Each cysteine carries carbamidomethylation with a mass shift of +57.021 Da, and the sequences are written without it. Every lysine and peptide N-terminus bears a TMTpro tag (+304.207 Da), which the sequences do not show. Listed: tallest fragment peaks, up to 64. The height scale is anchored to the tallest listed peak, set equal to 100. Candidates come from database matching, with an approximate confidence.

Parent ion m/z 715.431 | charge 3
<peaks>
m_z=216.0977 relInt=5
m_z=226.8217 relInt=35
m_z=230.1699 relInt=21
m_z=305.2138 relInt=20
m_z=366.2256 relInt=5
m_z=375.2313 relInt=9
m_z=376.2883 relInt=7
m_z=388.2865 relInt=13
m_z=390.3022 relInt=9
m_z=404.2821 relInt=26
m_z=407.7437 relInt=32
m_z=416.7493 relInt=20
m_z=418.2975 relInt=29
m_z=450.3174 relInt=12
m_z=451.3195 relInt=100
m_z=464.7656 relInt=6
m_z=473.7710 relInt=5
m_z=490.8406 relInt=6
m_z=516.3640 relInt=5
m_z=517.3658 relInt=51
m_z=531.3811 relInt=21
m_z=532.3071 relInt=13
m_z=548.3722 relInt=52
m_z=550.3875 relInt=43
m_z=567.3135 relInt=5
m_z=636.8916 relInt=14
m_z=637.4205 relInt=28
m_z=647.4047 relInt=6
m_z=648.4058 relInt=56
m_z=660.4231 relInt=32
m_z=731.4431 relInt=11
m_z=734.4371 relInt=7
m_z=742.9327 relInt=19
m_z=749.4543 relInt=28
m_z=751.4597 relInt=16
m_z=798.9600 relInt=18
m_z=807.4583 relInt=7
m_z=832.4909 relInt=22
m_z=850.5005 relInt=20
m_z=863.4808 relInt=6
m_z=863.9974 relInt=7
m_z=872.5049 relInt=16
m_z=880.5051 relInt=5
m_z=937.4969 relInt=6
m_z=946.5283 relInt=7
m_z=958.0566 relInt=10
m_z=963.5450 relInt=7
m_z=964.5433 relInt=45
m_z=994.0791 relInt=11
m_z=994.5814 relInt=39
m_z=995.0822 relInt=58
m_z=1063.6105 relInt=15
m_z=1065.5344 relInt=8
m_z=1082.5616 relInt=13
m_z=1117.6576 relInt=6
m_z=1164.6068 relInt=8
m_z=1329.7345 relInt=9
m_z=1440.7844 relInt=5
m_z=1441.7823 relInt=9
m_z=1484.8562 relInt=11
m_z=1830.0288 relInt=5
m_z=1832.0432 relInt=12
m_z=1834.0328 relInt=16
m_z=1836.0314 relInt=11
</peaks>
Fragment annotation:
- 451.3195: y1
- 548.3722: y2
- 490.8406: y3 2+
- 636.8916: y5 2+
- 1484.8562: y7
- 742.9327: y7 2+
- 807.4583: y8 2+
- 863.9974: y9 2+
- 418.2975: b1
- 531.3811: b2
- 660.4231: b3
- 872.5049: b5
- 1164.6068: b7
- 798.9600: b8 2+
- 390.3022: a1
- 937.4969: internal-PDYEK
- 305.2138: intact tag
Match: LIEPDYEKPK (confidence 99%)
Mods: only the fixed ones
Elemental formula: C81[13C]21H165N15[15N]6O27
Theoretical neutral mass: 2143.2710 Da
Intensity explained: 32%
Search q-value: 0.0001
Protein: OmpR/PhoB-type domain-containing protein (Bd3743, Q6MH20)
Position in protein: 337-346
Taxon: Bdellovibrio bacteriovorus
Residues whose order the peaks leave open: P4-D5, Y6-E7
Likely co-fragmented peptide: VIMTTNVSDENSVK (3+), giving b2 517.3658, y2 550.3875, y3 637.4205, b3 648.4058, b4 749.4543, y4 751.4597, b5 850.5005, y5 880.5051, b6 964.5433, b7 1063.6105, y7 1082.5616

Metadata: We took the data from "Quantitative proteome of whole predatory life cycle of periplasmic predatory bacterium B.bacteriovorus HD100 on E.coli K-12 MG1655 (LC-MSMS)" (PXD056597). Sample origin: Bdellovibrio bacteriovorus HD100. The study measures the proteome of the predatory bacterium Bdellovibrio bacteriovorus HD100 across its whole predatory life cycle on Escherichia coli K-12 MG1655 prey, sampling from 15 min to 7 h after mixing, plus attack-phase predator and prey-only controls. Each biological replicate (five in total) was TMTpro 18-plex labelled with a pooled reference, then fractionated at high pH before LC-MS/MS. Experimental condition: strain: HD100 and K-12 MG1655; material: cell pellet; genotype: wild type; medium: Ca/HEPES buffer. The peptides come from proteins digested with trypsin. The instrument in this experiment was Orbitrap Fusion Lumos.